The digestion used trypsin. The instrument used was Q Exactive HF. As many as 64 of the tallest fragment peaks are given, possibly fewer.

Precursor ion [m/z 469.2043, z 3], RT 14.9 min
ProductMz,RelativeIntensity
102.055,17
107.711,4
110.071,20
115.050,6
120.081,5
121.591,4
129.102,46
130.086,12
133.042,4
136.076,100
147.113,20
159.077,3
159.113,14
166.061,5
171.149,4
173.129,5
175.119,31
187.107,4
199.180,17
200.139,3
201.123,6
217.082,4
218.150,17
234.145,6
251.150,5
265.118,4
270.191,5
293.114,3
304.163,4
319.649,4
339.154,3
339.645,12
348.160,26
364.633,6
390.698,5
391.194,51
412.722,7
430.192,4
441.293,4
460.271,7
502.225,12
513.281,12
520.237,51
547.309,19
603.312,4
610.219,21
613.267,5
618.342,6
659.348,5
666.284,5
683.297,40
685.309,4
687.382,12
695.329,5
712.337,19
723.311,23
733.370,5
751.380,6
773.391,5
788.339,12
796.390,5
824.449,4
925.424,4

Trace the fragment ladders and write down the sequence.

The precursor ion at m/z 469.2043 carries charge 3+, so its neutral mass is 1404.591 Da.

From a start of water plus a proton (19.018), the y ions read from the C-terminal end:
y1 175.119: +156.101 = R
y2 304.163: +129.044 = E
y3 391.194: +87.031 = S
y4 520.237: +129.043 = E
y5 683.297: +163.060 = Y
y6 796.390: +113.093 = L/I
y7 925.424: +129.034 = E
From the final y ion to the whole peptide (MH+): 480.17 = an unread stretch

Beginning at a proton (1.007), read the b ions from the N-terminus:
b? 115.050: +114.043 = possibly N, or G + G
b? 610.219: +495.169 = an unread stretch
b? 723.311: +113.092 = L/I

Given the precursor mass, the b ion at 115.050 and the y ion at 925.424 break bonds that are 366.13 apart: an unread stretch

Partial sequence: {114.043}{366.13}ELYESER. L = Leu or Ile.

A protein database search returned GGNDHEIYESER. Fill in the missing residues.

114.043 Da is GG, whose residues add up to 114.043.
366.13 Da is NDH, whose residues add up to 366.129.
Peptide mass: 1404.591 Da (calculated).

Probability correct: 99%
Interpreted peaks: 136.08: Y immonium; 520.24: y4; 391.19: y3; 683.30: y5; 175.12: y1; 723.31: b7; 610.22: b6; 110.07: H immonium; 102.06: E immonium; 502.23: y4-H2O; 115.05: b2; 796.39: y6; 666.28: y5-NH3; 265.12: int(YE-CO); 217.08: int(ES); 925.42: y7; 304.16: y2; 293.11: int(YE)